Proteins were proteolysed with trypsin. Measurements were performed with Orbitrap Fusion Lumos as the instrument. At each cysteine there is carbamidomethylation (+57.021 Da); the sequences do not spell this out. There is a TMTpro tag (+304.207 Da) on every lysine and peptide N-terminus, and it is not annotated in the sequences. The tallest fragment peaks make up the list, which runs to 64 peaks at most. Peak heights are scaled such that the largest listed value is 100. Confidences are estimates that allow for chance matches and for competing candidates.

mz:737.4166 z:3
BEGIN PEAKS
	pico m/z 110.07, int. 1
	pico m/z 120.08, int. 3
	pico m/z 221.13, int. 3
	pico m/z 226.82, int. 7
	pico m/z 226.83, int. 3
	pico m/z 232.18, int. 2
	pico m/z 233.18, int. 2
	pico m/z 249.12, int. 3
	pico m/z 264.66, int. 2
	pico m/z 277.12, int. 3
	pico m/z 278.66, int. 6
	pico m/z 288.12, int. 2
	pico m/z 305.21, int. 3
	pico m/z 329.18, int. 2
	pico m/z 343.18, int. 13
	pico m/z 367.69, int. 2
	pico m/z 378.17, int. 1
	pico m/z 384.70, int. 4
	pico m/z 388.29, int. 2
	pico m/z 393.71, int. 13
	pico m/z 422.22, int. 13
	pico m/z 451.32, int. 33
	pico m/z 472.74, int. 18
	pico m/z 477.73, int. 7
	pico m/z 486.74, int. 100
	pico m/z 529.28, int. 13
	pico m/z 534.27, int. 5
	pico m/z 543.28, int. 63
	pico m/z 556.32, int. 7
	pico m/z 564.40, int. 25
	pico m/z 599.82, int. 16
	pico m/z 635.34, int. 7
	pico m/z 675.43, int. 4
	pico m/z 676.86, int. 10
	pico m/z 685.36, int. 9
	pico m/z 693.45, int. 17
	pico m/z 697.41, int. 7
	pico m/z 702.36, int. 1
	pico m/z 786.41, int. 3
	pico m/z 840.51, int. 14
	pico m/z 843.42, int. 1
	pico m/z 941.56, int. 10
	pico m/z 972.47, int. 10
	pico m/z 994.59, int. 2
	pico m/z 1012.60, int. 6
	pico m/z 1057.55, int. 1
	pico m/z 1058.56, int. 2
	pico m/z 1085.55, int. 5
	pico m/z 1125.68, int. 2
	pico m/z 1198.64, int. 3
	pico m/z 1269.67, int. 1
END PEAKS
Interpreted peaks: 451.32 = y1 +K, 564.40 = y2 +L, 693.45 = y3 +E, 840.51 = y4 +F, 941.56 = y5 +T, 1012.60 = y6 +A, 1125.68 = y7 +L, 556.32 = b2 +NH, 278.66 = b2++, 685.36 = b3 +E, 343.18 = b3++, 786.41 = b4 +T, 393.71 = b4++, 843.42 = b5 +G, 422.22 = b5++, 972.47 = b6 +E, 486.74 = b6++, 1085.55 = b7 +L, 543.28 = b7++, 1198.64 = b8 +L, 599.82 = b8++, 1269.67 = b9 +A, 635.34 = b9++, 675.43 = y3-H2O, 994.59 = y6-H2O, 384.70 = b4-H2O++, 477.73 = b6-H2O++, 534.27 = b7-H2O++, 676.86 = b10-H2O++, 1057.55 = a7, 221.13 = int(TF-CO), 249.12 = int(TF), 277.12 = int(FE), 288.12 = int(ETG), 378.17 = int(TFE), 110.07 = imm. H, 120.08 = imm. F, 305.21 = tag ion, 1058.56 = a7 isotope
Likeliest peptide: NHETGELLATFELK
Est. probability: 99%
Other candidates: none found
Theoretical neutral mass: 2209.2240 Da | Explained intensity: 88% | Bond coverage: 12 of 13 | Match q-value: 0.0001 | Observed mass: 2209.228 Da | Residues the ladder does not order: N1-H2